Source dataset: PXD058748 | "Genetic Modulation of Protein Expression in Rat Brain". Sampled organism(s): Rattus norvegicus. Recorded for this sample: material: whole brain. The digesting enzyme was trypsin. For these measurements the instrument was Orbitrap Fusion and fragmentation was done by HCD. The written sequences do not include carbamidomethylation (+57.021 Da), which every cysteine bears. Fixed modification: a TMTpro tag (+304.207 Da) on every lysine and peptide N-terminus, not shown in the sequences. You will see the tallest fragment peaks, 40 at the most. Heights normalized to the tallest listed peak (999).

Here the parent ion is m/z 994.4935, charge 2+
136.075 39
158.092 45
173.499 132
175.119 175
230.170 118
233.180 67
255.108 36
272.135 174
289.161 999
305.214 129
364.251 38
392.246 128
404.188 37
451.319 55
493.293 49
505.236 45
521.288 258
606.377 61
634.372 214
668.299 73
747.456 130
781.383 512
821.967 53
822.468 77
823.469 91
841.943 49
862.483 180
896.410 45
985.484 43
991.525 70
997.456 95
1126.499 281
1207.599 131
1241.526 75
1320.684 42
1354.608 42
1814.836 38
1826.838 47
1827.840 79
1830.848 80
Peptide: SEILDETDLYTDNR
Certainty: 99%
Other possibilities: n/a
Modifications: only the fixed ones
Molecular formula: C78[13C]7H135N19[15N]2O33
Explained intensity: 82%
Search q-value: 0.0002
Observed mass: 1986.972 Da
Order not fixed by the main ion series: none
Labelled peaks: Y immonium 136.075; y(1)-NH3 158.092; y(1) 175.119; y(2)-NH3 272.135; y(2) 289.161; whole tag 305.214; a(1) 364.251; b(1) 392.246; y(3) 404.188; a(2) 493.293; y(4) 505.236; b(2) 521.288; a(3) 606.377; b(3) 634.372; y(5) 668.299; b(4) 747.456; y(6) 781.383; b(5) 862.483; y(7) 896.410; prec-H2O 2+ 985.484; b(6) 991.525; y(8) 997.456; y(9) 1126.499; b(8) 1207.599; y(10) 1241.526; b(9) 1320.684; y(11) 1354.608